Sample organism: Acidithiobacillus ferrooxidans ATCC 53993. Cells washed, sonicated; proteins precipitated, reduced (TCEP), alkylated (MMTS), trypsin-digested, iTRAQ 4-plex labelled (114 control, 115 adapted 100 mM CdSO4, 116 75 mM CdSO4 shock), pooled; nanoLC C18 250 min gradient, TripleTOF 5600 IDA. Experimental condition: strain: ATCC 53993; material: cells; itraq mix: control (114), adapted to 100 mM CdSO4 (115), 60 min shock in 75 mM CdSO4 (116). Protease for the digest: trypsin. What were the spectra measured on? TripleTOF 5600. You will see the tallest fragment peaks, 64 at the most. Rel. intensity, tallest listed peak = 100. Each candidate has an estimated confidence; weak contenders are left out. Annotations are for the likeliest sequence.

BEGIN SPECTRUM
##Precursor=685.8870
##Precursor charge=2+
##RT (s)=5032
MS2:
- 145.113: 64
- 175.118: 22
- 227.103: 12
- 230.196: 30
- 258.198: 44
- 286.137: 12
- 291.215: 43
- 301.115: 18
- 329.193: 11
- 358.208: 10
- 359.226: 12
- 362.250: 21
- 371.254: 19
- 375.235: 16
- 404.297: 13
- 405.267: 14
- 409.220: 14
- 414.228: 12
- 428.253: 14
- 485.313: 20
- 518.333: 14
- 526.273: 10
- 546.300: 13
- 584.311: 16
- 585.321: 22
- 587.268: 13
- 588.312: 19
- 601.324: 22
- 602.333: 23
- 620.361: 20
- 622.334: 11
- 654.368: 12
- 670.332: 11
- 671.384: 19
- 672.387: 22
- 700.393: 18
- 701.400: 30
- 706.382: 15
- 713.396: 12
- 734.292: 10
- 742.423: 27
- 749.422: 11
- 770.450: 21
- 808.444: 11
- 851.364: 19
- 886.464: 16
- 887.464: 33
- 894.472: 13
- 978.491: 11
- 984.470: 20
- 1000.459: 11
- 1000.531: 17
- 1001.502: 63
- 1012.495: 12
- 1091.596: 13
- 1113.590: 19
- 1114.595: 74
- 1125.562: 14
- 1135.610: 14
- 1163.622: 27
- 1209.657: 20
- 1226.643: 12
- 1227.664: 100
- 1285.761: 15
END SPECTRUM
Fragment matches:
m/z 175.118: y1
m/z 375.235: y3
m/z 601.324: y5
m/z 700.393: y6
m/z 886.464: y8
m/z 1113.590: y10
m/z 258.198: b1
m/z 485.313: b3
m/z 671.384: b5
m/z 770.450: b6
m/z 358.208: y3-NH3
m/z 584.311: y5-NH3
m/z 654.368: b5-NH3
m/z 230.196: a1
m/z 286.137: internal GEV
m/z 301.115: internal NGE
Rank 1: [+144.1021]-LINGEVPESLR
Estimated probability: 99%
PTMs: an iTRAQ 4-plex tag on the N-terminus
Molecular formula: C57[13C]3H103N16[15N]O19
Calculated monoisotopic mass: 1369.7687 Da
Precursor error: -6.8 ppm
Matched intensity: 23%
Cleavages seen: 6 of 10
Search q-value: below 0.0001
Protein's organism: Acidithiobacillus ferrooxidans
Neutral mass: 1369.759 Da